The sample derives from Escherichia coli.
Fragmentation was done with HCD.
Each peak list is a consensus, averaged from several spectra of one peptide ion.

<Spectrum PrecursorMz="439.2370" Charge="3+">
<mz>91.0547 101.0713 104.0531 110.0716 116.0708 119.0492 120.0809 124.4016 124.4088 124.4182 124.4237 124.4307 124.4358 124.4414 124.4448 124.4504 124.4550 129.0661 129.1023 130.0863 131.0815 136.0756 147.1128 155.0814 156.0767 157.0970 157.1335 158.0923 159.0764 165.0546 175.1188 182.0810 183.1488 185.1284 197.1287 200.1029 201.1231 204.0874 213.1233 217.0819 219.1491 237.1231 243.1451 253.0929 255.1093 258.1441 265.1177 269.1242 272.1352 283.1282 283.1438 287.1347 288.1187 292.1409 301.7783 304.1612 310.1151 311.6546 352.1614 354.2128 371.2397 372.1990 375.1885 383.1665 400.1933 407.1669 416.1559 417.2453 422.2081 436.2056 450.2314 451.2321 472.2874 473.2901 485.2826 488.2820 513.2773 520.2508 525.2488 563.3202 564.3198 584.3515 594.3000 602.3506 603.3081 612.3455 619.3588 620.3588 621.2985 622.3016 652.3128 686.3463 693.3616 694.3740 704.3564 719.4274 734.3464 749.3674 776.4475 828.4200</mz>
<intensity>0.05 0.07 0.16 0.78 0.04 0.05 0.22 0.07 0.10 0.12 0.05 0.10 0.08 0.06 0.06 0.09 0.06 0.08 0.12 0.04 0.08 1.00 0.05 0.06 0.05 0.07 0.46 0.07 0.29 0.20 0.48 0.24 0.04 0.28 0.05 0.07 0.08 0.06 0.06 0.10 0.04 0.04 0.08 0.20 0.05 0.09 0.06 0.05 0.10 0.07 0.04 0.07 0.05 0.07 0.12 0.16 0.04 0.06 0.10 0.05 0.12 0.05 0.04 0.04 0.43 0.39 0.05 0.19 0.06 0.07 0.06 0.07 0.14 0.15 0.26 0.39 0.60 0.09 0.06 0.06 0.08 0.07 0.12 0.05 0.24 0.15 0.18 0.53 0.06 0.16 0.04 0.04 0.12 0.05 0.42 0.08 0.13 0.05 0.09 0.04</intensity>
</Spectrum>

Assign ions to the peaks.
175.1188 = y1 +R; 304.1612 = y2 +E; 417.2453 = y3 +L; 488.2820 = y4 +A; 603.3081 = y5 +D; 704.3564 = y6 +T; 272.1352 = b2 +DR; 400.1933 = b3 +Q; 513.2773 = b4 +I; 612.3455 = b5 +V; 828.4200 = b7 +TD; 450.2314 = b8²⁺ +A; 158.0923 = y1-NH3; 287.1347 = y2-NH3; 686.3463 = y6-H2O; 255.1093 = b2-NH3; 383.1665 = b3-NH3; 372.1990 = a3; 485.2826 = a4; 584.3515 = a5; 288.1187 = int. TDA; 101.0713 = imm Q

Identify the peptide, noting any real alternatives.
#1 DRQIVTDALER: 0.99

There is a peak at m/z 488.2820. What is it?
The signal at m/z 488.2820 is annotated y4: the last 4 residues (ALER), charge 1+.

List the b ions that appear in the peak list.
b2, b3, b4, b5, b7 and b8.